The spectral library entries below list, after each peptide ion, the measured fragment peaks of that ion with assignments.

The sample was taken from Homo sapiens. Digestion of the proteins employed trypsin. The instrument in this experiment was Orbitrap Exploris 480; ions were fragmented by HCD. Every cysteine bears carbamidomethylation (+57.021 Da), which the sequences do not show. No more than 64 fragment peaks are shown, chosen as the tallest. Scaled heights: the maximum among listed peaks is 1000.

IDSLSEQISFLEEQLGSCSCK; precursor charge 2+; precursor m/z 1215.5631
1544.6707: 1000 (y13)
129.1023: 700 (y1-H2O)
325.1125: 664
698.2581: 530 (y6)
1197.4845: 417 (y10)
145.0495: 410
1310.5677: 374 (y11)
136.0757: 357
1457.6388: 326 (y12)
811.3414: 322 (y7)
316.1503: 292 (b3)
1657.7554: 274 (y14)
321.1767: 261
1068.4441: 259 (y9)
120.0808: 247 (immonium F)
1091.5668: 246
228.5894: 235
521.2924: 234
773.3674: 204 (b7)
298.1398: 188 (b3-H2O)
554.2056: 186 (y4)
641.2355: 184 (y5)
1878.0125: 183
127.0391: 182
147.1129: 181 (y1)
201.1232: 158 (a2)
163.0602: 151
345.1400: 149 (int(SEQ))
514.2142: 148
939.3972: 148 (y8)
175.1189: 145
922.3741: 145 (y8-NH3)
906.4883: 142
755.3524: 137 (b7-H2O)
173.1286: 134
229.1186: 132 (b2)
394.1763: 122 (y3)
941.4893: 113
1420.7882: 111
1104.5486: 109
886.4498: 109 (b8)
1527.6586: 108
307.1425: 107 (y2)
627.2977: 106 (b6-H2O)
1277.6362: 103
385.1717: 102
1768.7963: 100 (y15-NH3)
1085.5427: 97
1785.8052: 97 (y15)
660.2816: 97
1275.6254: 93
496.2026: 93
342.1290: 90
620.3605: 89
842.4225: 89
741.3768: 89
411.2222: 87 (b4-H2O)
234.1444: 86
228.5742: 86
1034.5414: 85
214.1187: 84
312.1550: 82
613.2827: 82
2001.8867: 82 (y17)
Confidence: very strong

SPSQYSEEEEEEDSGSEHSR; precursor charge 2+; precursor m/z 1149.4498
524.2618: 1000
228.5857: 602
1251.5636: 376
1735.6471: 372 (y15)
1250.5690: 286
759.3398: 252 (y7)
1390.5470: 217 (y12)
1899.7162: 216
1132.4551: 181 (y10)
1261.4961: 179 (y11)
1520.5948: 158 (y13 13C)
1649.6290: 154 (y14 13C)
185.0926: 151 (b2)
874.3677: 143 (y8)
400.1826: 141 (b4)
1003.4109: 129 (y9)
1519.5828: 111 (y13)
382.1736: 102 (b4-H2O)
262.1521: 99 (y2)
1140.4447: 99 (prec-H2O²⁺)
1143.1594: 98
1648.6285: 97 (y14)
157.0976: 96 (a2)
563.2476: 91 (b5)
524.3051: 91
313.1519: 87 (int(PSQ))
399.2091: 86 (y3)
175.1198: 83 (y1)
2276.3076: 82
1005.3835: 82 (y17-NH3²⁺)
525.7339: 73
340.2902: 64
158.9321: 64
228.5625: 63
277.0867: 62
527.9221: 61
352.8650: 60
Confidence: very strong

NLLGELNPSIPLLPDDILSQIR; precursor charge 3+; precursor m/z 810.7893
145.0497: 1000
1056.5676: 851 (y9)
325.1132: 624
127.0392: 448
120.0810: 404
163.0602: 298
1379.7882: 298 (y12)
129.1024: 295
211.1441: 276
228.5839: 253
856.4902: 225
200.1397: 207 (a2)
183.1496: 171
175.1192: 158 (y1)
136.0758: 156
228.1351: 127 (b2)
616.3719: 123 (y5)
844.4936: 121 (y7)
528.7869: 116 (y9²⁺)
860.9544: 105
857.4827: 102
251.1503: 92
324.2280: 91 (int(IPL))
959.5116: 91 (y8)
267.1097: 88
341.2181: 88 (b3)
169.1337: 85
249.0988: 84
1051.5725: 82 (b10)
503.2935: 80 (y4)
754.4041: 80 (b7)
147.1129: 80
201.1235: 80
921.4856: 73 (b9-H2O 13C)
920.4815: 73 (b9-H2O)
242.1497: 72
1034.5569: 72 (b10-NH3)
185.0920: 70
289.0916: 70
1170.6460: 70 (y10 13C)
527.2817: 68 (b5)
227.1755: 68
873.4778: 68
159.0919: 65
380.1920: 64
1169.6504: 63 (y10)
328.1143: 62 (int(PDD))
271.0813: 62
199.1807: 61
585.3287: 61 (y10²⁺)
879.4552: 61
568.7817: 59
213.0878: 58
197.1288: 58
185.1651: 58
1033.5675: 56 (b10-H2O)
1048.5685: 56
945.5159: 55
1370.6943: 55
1080.6038: 55
640.3662: 55 (b6)
217.1364: 54
1089.5194: 54
1091.5228: 54
Confidence: very strong

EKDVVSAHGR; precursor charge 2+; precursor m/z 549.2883
594.3123: 1000
840.4327: 577 (y8)
129.1026: 542
851.4509: 470
626.3380: 470 (y6)
527.2710: 368 (y5)
228.5842: 329
725.4048: 289 (y7)
240.1347: 282 (b2-H2O)
248.0706: 229
540.2847: 184 (prec-H2O²⁺)
534.7105: 160
388.1272: 159
355.1605: 148 (b3-H2O)
489.2072: 133
373.1723: 121 (b3)
440.2332: 120 (y4)
484.7094: 104
335.1033: 104
272.1710: 92
454.2273: 83 (b4-H2O)
175.1194: 79 (y1)
213.0334: 79
244.0939: 78
258.1454: 76 (b2)
232.1403: 76 (y2)
687.2968: 76
517.2626: 75
526.2902: 75
297.6592: 73
710.4543: 70
577.2818: 69
249.8378: 67
428.9058: 66
184.1259: 66
693.3817: 63
316.1402: 61
199.7612: 60
321.6346: 59
921.9552: 58
343.5968: 57
1121.7446: 57
332.7248: 55
Confidence: very strong

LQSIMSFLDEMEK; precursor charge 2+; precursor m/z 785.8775
1329.6063: 1000 (y11)
242.1503: 740 (b2)
1129.4904: 694 (y9)
131.1181: 594
998.4500: 533 (y8)
311.1716: 332 (b3-H2O)
225.1238: 314 (b2-NH3)
329.1823: 304 (b3)
120.0811: 267 (immonium F)
1242.5750: 243 (y10)
911.4180: 223 (y7)
651.2659: 213 (y5)
764.3489: 189 (y6)
129.1025: 188 (y1-H2O)
536.2386: 170 (y4)
244.1660: 160
173.1287: 152 (int(SI-CO))
407.1960: 130 (y3)
147.1130: 130 (y1)
201.1237: 121 (int(SI))
136.0760: 118
226.1185: 112
228.5842: 89
424.2563: 88 (b4-H2O)
208.0971: 86
1048.5522: 81
175.1192: 78
1311.5975: 76 (y11-H2O)
312.1552: 74 (b3-NH3)
130.0865: 73 (y1-NH3)
1055.6349: 72
215.1395: 70
1440.6390: 67 (y12-NH3)
216.0984: 67 (int(QS))
159.0920: 63
723.3055: 62
183.1497: 62
276.1540: 62 (y2)
197.1283: 61
294.1453: 59
720.3293: 58 (y12-H2O²⁺)
214.1553: 58 (a2)
396.2601: 56
1047.5596: 53
198.0878: 52 (int(QS-H2O))
229.1189: 49 (int(LD))
155.0816: 48
923.4281: 47
592.2607: 47
1258.6948: 46
518.2267: 43 (y4-H2O)
548.2531: 43
497.2703: 42
956.5602: 40
856.4888: 40
398.2027: 40
713.4017: 39
244.1291: 38
414.2710: 37
332.1642: 37 (int(SIM))
1111.4806: 36 (y9-H2O)
173.0920: 35
357.1758: 35
905.4089: 35
Confidence: very strong